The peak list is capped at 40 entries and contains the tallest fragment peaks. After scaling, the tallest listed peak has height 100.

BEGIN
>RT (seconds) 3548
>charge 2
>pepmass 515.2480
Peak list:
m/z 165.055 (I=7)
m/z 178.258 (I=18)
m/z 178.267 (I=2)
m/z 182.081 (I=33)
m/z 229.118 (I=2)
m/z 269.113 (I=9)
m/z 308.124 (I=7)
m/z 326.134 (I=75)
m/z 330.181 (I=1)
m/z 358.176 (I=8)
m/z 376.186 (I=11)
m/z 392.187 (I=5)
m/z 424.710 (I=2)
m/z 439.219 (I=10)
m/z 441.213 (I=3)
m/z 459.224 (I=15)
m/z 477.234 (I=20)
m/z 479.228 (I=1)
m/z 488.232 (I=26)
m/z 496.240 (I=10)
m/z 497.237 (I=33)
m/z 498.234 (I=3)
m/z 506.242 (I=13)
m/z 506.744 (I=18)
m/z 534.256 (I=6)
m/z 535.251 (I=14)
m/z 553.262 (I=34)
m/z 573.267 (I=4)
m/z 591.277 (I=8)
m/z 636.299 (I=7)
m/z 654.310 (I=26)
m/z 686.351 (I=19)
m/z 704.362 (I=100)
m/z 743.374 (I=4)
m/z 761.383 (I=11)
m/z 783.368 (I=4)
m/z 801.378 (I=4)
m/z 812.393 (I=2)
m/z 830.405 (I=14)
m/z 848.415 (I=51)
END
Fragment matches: 182.081: y1 +Y; 269.113: y2 +S; 326.134: y3 +G; 439.219: y4 +I; 496.240: y5 +G; 553.262: y6 +G; 654.310: y7 +T; 801.378: y8 +F; 229.118: b2 +EV; 376.186: b3 +F; 477.234: b4 +T; 534.256: b5 +G; 591.277: b6 +G; 704.362: b7 +I; 761.383: b8 +G; 848.415: b9 +S; 308.124: y3-H2O; 535.251: y6-H2O; 636.299: y7-H2O; 783.368: y8-H2O; 358.176: b3-H2O; 459.224: b4-H2O; 573.267: b6-H2O; 686.351: b7-H2O; 743.374: b8-H2O; 830.405: b9-H2O; 506.242: parent-H2O++
Proposed sequence: EVFTGGIGSY
Reliability: 0.99
Monoisotopic mass: 1028.4815 Da; Mass error: -0.0 ppm; Explained intensity: 81%; Cleavages seen: 8 of 9; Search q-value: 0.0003; Protein: Terminal nucleotidyltransferase 4B (TENT4B, Q8NDF8); Position in protein: 275-284; Taxon: Homo sapiens; Measured neutral mass: 1028.481 Da; Order not fixed by the main ion series: E1-V2

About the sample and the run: The sample under study is from Homo sapiens. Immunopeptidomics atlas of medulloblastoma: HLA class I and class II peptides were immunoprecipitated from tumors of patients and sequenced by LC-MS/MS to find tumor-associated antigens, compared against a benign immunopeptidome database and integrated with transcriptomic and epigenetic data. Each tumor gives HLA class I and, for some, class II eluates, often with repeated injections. The spectra come from peptides that were not subjected to protease digestion. MS instrument: Orbitrap Fusion Lumos | fragmentation: CID.